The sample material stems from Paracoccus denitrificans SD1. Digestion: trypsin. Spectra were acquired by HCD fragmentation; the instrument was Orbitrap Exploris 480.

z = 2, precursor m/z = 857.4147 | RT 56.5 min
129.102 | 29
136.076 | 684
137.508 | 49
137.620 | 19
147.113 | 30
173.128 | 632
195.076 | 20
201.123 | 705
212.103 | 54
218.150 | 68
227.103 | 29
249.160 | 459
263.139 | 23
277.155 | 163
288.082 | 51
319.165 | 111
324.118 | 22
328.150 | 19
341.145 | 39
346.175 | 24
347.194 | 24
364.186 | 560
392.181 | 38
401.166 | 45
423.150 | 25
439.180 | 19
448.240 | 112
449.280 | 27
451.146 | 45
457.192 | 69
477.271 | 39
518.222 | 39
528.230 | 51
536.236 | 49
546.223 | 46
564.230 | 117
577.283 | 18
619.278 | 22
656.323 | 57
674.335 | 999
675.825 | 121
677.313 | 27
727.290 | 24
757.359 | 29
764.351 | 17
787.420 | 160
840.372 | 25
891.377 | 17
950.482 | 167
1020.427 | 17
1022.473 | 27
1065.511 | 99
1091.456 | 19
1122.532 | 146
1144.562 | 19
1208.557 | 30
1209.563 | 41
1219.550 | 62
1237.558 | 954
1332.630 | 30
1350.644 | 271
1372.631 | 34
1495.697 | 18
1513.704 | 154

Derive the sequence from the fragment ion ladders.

The neutral mass of the precursor (m/z 857.4147, 2+) is 1712.815 Da.

In the y series, reading runs from the C-terminus and begins at water plus a proton (19.018):
y1 147.113: +128.095 = K
y2 218.150: +71.037 = A
y3 347.194: +129.044 = E
y4 448.240: +101.046 = T
y5 577.283: +129.043 = E
y6 674.335: +97.052 = P
y7 787.420: +113.085 = L/I
y8 950.482: +163.062 = Y
y9 1065.511: +115.029 = D
y10 1122.532: +57.021 = G
y11 1237.558: +115.026 = perhaps D
y12 1350.644: +113.086 = L/I
y13 1513.704: +163.060 = Y
The gap from the last y ion to the whole peptide (MH+) is 200.12, which corresponds to a gap that could be L/I + S, or T + V

The b ladder begins at 1.007 (a proton) and is read from the N-terminus:
b2 201.123: +200.116 = a gap that could be L/I + S, or T + V
b3 364.186: +163.063 = Y
b4 477.271: +113.085 = L/I
b ion 764.351: +287.080 = an open gap

The steps fix [gap 200.116]YL[gap 115.026]GDYLPETEAK, where a mass stands for residues that they leave open. L is written for L/I.

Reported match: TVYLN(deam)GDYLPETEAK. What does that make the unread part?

200.116: TV, 200.116 by calculation
115.026: N(deam), 115.027 by calculation
Its calculated mass is 1712.814 Da, and the precursor gives 1712.815.

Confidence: 0.99
Annotation: {"y6": 674.335, "y11": 1237.558, "b2": 201.123, "immonium Y": 136.076, "a2": 173.128, "b3": 364.186, "internal YL-CO": 249.160, "y12": 1350.644, "y8": 950.482, "internal YL": 277.155, "y7": 787.420, "y13": 1513.704, "y10": 1122.532, "y12++": 675.825, "y4": 448.240, "y9": 1065.511, "internal PETE": 457.192, "y2": 218.150, "y11-H2O": 1219.550, "y6-H2O": 656.323, "internal N(deam)GD": 288.082, "internal PETEA": 528.230, "internal LN(deam)GD": 401.166, "internal N(deam)GDY": 451.146, "b4": 477.271, "internal YLN(deam)": 392.181, "y12-H2O": 1332.630, "y1": 147.113, "internal PE": 227.103, "y1-H2O": 129.102, "y13++": 757.359, "y3": 347.194, "b3-H2O": 346.175, "internal VY": 263.139, "y11++": 619.278, "internal PET": 328.150, "y13-H2O": 1495.697, "y5": 577.283, "b7": 764.351}